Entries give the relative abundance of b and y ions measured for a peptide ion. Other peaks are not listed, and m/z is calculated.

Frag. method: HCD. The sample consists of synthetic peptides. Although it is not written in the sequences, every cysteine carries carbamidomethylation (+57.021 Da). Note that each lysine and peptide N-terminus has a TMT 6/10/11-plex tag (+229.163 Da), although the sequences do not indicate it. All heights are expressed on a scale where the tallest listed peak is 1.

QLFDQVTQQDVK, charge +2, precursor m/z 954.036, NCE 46
358.23=1.000 "b1"
733.41=0.560 "b4"
471.31=0.330 "b2"
475.34=0.280 "y2"
376.28=0.270 "y1"
861.47=0.180 "b5"
618.38=0.130 "b3"
590.37=0.110 "y3"
718.43=0.030 "y4"
960.54=0.030 "b6"
947.54=0.020 "y6"
846.49=0.010 "y5"
1061.58=0.010 "b7"

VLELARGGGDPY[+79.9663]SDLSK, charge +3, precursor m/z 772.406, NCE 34
599.34=1.000 "b10++"
1118.53=0.090 "y7"
576.39=0.050 "y3"
329.24=0.030 "b1"
376.28=0.030 "y1"
559.77=0.030 "y7++"
456.30=0.020 "b6++"
463.31=0.020 "y2"
571.37=0.020 "b3"
870.41=0.020 "b14++"
442.32=0.010 "b2"
541.83=0.010 "b9++"
778.45=0.010 "y5"

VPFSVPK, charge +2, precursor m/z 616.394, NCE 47
473.33=1.000 "y2"
329.24=0.390 "b1"
376.28=0.170 "y1"
660.39=0.080 "b4"
659.43=0.050 "y4"
572.40=0.040 "y3"
903.55=0.040 "y6"
573.36=0.030 "b3"
426.29=0.020 "b2"
806.50=0.020 "y5"
759.46=0.010 "b5"

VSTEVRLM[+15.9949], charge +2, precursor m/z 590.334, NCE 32
646.36=1.000 "b4"
534.31=0.670 "y4"
451.27=0.620 "b6++"
329.24=0.400 "b1"
507.81=0.280 "b7++"
851.43=0.280 "y7"
517.32=0.260 "b3"
166.05=0.220 "y1"
279.14=0.220 "y2"
745.43=0.190 "b5"
416.27=0.110 "b2"
764.40=0.040 "y6"
663.35=0.030 "y5"

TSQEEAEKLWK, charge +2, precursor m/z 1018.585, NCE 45
376.28=1.000 "y1"
804.39=0.850 "b5"
331.22=0.830 "b1"
562.36=0.670 "y2"
1004.47=0.670 "b7"
418.25=0.460 "b2"
546.31=0.450 "b3"
875.43=0.450 "b6"
675.44=0.210 "y3"
1361.73=0.170 "b8"
1032.70=0.140 "y4"
1232.78=0.090 "y6"

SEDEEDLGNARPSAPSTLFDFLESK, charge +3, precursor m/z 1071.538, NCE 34
934.38=1.000 "b6"
376.28=0.865 "y1"
463.31=0.676 "y2"
1181.06=0.676 "b20++"
852.50=0.648 "y5"
561.27=0.622 "b3"
1140.12=0.487 "y19++"
592.35=0.324 "y3"
723.34=0.324 "b11++"
705.43=0.270 "y4"
1512.81=0.270 "y11"
967.53=0.243 "y6"
690.31=0.216 "b4"
1114.60=0.216 "y7"
1326.67=0.216 "y22++"
819.36=0.162 "b5"
1047.47=0.162 "b7"
1104.49=0.162 "b8"
1767.94=0.162 "y14"
317.20=0.135 "b1"
1227.68=0.135 "y8"
446.24=0.108 "b2"
993.47=0.108 "b17++"
1050.01=0.108 "b18++"
1083.57=0.108 "y18++"
1123.54=0.108 "b19++"
1218.53=0.108 "b9"
1254.59=0.108 "b21++"
850.90=0.081 "b14++"
899.43=0.081 "b15++"
942.94=0.081 "b16++"
1197.63=0.081 "y20++"

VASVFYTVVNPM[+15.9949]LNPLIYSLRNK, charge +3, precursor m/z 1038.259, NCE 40
733.44=1.000 "b5"
586.38=0.760 "b4"
997.56=0.660 "b7"
1332.82=0.620 "y9"
896.51=0.550 "b6"
487.31=0.460 "b3"
329.24=0.330 "b1"
376.28=0.330 "y1"
1446.86=0.260 "y10"
1009.60=0.250 "y6"
400.28=0.240 "b2"
666.91=0.220 "y9++"
1195.69=0.220 "b9"
1096.62=0.180 "b8"
846.54=0.150 "y5"
1122.68=0.130 "y7"
1235.77=0.110 "y8"
1559.95=0.110 "y11"
1309.74=0.080 "b10"
723.94=0.070 "y10++"

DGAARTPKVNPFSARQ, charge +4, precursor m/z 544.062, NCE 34
490.29=1.000 "b10+++"
610.35=0.788 "y15+++"
705.37=0.591 "y6"
350.70=0.439 "b5++"
345.20=0.424 "b1"
571.67=0.394 "b12+++"
686.90=0.379 "y10++"
461.25=0.364 "y4"
600.68=0.303 "b13+++"
473.26=0.258 "b3"
624.36=0.258 "b14+++"
353.19=0.242 "y6++"
522.64=0.197 "b11+++"
608.32=0.197 "y5"
737.42=0.197 "y11++"
147.08=0.151 "y1"
452.28=0.151 "b9+++"
419.26=0.121 "b8+++"
591.34=0.121 "y14+++"
401.22=0.106 "b6++"
734.94=0.106 "b10++"
819.41=0.106 "y7"
374.21=0.076 "y3"
677.91=0.076 "b9++"
402.22=0.045 "b2"
638.37=0.045 "y9++"
918.48=0.045 "y8"
303.18=0.030 "y2"
567.66=0.030 "y13+++"

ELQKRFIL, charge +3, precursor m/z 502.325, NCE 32
573.88=1.000 "y7++"
479.31=0.811 "b4++"
359.21=0.730 "b1"
472.30=0.541 "b2"
132.10=0.351 "y1"
245.19=0.324 "y2"
548.36=0.243 "y4"
517.34=0.189 "y6++"

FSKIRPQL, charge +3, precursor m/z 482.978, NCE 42
411.27=1.000 "b3++"
467.81=0.310 "b4++"
357.21=0.160 "y3"
377.24=0.150 "b1"
132.10=0.080 "y1"
594.39=0.080 "b6++"
513.31=0.070 "y4"
535.85=0.070 "y7++"
464.27=0.060 "b2"
260.16=0.050 "y2"
626.40=0.040 "y5"
492.33=0.010 "y6++"
545.86=0.010 "b5++"
1070.69=0.010 "y7"

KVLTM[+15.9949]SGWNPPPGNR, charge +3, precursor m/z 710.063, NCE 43
637.34=1.000 "y6"
540.29=0.660 "y5"
443.24=0.570 "y4"
450.82=0.440 "b4++"
343.75=0.410 "b2++"
400.29=0.400 "b3++"
294.22=0.370 "b1++"
587.43=0.370 "b1"
175.12=0.360 "y1"
270.65=0.250 "y5++"
751.38=0.180 "y7"
686.50=0.170 "b2"
799.58=0.120 "b3"
319.17=0.100 "y6++"
900.63=0.090 "b4"
596.36=0.070 "b7++"
994.49=0.070 "y9"
346.18=0.060 "y3"
1081.52=0.060 "y10"
222.12=0.050 "y4++"
289.16=0.040 "y2"
524.34=0.040 "b5++"
567.85=0.040 "b6++"
937.46=0.030 "y8"
689.40=0.020 "b8++"

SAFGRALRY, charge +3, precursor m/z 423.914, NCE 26
388.24=1.000 "b2"
522.30=0.750 "y4"
466.78=0.470 "b7++"
374.72=0.400 "b5++"
535.31=0.400 "b3"
182.08=0.340 "y1"
451.27=0.200 "y3"
477.27=0.170 "y8++"
592.33=0.130 "b4"
338.18=0.110 "y2"

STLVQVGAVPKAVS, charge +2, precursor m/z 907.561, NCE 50
418.25=1.000 "b2"
531.33=0.830 "b3"
317.20=0.560 "b1"
630.40=0.450 "b4"
758.46=0.330 "b5"
730.47=0.220 "y5"
914.55=0.090 "b7"
633.41=0.050 "y4"
857.53=0.050 "b6"
829.53=0.030 "y6"
957.59=0.020 "y8"
985.59=0.020 "b8"